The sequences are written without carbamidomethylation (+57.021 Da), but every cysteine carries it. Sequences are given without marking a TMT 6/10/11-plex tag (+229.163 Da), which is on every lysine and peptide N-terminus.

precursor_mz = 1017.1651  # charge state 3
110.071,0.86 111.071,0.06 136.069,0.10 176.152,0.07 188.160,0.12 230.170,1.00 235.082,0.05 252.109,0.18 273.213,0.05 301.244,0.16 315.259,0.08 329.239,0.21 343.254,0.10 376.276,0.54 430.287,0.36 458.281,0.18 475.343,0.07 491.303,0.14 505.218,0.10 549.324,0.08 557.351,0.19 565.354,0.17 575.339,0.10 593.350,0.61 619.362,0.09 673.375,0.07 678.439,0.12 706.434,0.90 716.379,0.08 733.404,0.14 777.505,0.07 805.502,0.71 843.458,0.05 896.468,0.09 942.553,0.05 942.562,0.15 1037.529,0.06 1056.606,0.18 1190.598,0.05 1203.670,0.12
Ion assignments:
110.071	imm H
230.170	cleaved tag
252.109	int. HN
301.244	a_1
329.239	b_1
376.276	y_1
430.287	b_2
491.303	y_2
565.354	a_3
575.339	b_3-H2O
593.350	b_3
619.362	y_3
678.439	a_4
706.434	b_4
716.379	y_4-NH3
733.404	y_4
777.505	a_5
805.502	b_5
896.468	y_5
942.562	b_6
1056.606	b_7
1203.670	b_8
Rank 1: VTYLVHNFEEGGGVAM[Oxidation]GM[Oxidation]YNQDK
Reliability: 99%
Calculated monoisotopic mass: 3048.4727 Da | Error: +0.3 ppm | Bonds covered: 13 of 22

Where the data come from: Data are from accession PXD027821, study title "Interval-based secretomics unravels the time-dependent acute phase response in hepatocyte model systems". Sample organism: Homo sapiens. Recorded for this sample: material: secretome (cell culture supernatant). Cleaved with trypsin. Instrument of acquisition: Q Exactive.